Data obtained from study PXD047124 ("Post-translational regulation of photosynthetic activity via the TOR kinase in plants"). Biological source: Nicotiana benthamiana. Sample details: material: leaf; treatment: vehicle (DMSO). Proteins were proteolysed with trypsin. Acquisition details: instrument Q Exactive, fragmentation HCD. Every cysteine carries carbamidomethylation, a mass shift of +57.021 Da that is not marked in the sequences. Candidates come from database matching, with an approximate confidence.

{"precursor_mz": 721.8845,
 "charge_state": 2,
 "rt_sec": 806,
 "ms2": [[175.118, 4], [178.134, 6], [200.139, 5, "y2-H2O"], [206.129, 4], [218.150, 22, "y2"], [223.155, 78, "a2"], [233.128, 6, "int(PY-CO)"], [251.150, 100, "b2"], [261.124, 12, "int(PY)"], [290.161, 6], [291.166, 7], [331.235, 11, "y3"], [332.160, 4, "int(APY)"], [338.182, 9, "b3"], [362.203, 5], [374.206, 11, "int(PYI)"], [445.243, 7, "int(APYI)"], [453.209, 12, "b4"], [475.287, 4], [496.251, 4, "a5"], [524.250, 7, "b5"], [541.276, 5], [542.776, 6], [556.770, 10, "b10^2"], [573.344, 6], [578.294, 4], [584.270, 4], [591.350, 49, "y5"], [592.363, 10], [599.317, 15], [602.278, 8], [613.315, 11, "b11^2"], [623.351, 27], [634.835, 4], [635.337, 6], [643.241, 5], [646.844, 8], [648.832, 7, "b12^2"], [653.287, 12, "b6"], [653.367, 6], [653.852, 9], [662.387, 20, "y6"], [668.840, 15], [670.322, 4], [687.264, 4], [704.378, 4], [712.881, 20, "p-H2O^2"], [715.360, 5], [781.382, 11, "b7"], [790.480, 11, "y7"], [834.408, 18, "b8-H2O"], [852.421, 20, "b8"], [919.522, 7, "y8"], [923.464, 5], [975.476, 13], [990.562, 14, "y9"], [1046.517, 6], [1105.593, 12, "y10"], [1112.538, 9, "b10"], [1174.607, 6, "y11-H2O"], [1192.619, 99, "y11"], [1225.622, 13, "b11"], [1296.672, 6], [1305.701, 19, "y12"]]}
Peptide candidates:
#1 HLSDAEKAPYIAK, confident
PTMs: none
Chemical formula: C65H103N17O20
Precursor error: -1.4 ppm
Matched intensity: 75%
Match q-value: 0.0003
Measured neutral mass: 1441.754 Da
Order taken from the database: P9-Y10